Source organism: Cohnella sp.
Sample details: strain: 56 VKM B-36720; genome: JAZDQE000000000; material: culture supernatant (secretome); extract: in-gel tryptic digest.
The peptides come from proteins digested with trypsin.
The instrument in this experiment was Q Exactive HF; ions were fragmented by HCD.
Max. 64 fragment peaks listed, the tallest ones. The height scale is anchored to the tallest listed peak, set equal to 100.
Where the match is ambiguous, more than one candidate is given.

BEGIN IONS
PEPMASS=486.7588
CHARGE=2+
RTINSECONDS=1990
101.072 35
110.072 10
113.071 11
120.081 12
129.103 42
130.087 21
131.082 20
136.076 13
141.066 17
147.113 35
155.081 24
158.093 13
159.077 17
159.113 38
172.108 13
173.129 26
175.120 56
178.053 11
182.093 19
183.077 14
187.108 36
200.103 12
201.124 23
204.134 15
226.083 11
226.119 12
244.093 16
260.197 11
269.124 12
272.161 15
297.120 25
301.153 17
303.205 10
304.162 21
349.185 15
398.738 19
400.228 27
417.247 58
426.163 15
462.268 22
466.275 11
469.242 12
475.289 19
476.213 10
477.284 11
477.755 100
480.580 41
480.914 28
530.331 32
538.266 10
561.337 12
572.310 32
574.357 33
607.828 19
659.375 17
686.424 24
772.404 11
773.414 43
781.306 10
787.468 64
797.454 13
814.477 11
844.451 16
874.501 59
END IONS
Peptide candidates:
* QANEILER | 0.99
Modifications: none | Error: -0.6 ppm | Matched intensity: 34% | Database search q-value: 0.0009 | Source protein: Adenylosuccinate lyase (purB, A0ABT6TMW2) | Position in protein: 108-115 | Precursor neutral mass: 971.503 Da | Order not fixed by the main ion series: none
Peak assignments:
101.072 a(1)+
158.093 y(1)-NH3+
172.108 a(2)+
175.120 y(1)+
182.093 b(2)-H2O+
183.077 b(2)-NH3+
200.103 b(2)+
297.120 b(3)-NH3+
304.162 y(2)+
417.247 y(3)+
426.163 b(4)-NH3+
477.755 precursor-H2O++
530.331 y(4)+
538.266 b(5)-H2O+
659.375 y(5)+
773.414 y(6)+
844.451 y(7)+